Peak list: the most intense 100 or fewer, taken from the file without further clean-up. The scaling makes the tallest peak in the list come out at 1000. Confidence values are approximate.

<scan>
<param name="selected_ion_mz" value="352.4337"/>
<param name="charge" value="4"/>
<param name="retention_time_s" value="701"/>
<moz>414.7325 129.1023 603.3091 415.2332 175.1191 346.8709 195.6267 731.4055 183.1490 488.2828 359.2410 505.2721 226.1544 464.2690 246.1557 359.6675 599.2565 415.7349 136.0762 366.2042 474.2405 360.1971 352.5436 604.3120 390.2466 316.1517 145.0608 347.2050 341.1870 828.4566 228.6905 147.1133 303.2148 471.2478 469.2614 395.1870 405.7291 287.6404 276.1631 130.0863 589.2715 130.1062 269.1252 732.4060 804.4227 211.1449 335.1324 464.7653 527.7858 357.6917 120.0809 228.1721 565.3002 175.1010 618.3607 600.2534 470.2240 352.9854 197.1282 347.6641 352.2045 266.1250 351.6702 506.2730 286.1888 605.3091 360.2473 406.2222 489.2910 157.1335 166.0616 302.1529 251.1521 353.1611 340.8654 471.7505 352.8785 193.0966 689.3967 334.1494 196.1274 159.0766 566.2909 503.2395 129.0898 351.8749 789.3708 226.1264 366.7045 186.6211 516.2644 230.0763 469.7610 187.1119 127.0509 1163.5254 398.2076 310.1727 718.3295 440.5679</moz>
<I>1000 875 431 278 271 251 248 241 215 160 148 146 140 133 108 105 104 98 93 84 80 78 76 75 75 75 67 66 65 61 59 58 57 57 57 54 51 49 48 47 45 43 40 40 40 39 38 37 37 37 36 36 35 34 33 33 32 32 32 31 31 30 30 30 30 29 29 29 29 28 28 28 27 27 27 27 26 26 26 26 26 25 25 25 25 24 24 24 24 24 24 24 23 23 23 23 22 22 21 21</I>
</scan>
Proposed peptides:
1) SGAHIHDAIDSKR: secure
Modifications: none
Error: -0.4 ppm
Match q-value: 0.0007
Measured neutral mass: 1405.706 Da
Order not fixed by the main ion series: A3-H4
Peak assignments: 603.31 b6; 175.12 y1; 195.63 y3++; 505.27 y4; 359.67 b7++; 604.31 b6 isotope; 390.25 y3; 316.15 internal-IDS; 145.06 b2; 303.21 y2; 471.25 y8++; 395.19 b8++; 804.42 y7; 527.79 y9++; 618.36 y5; 266.13 internal-GAH; 506.27 y4 isotope; 286.19 y2-NH3; 302.15 b6++; 471.75 y8++ isotope; 689.40 y6; 196.13 y3++ isotope; 503.24 internal-HIHD; 789.37 b8; 186.62 y3-H2O++; 187.11 y3-NH3++; 127.05 b2-H2O; 718.33 b7; 440.57 y12+++

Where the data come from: Protein cleavage by trypsin. Peptides were fragmented with HCD and the spectra were recorded on Q Exactive HF.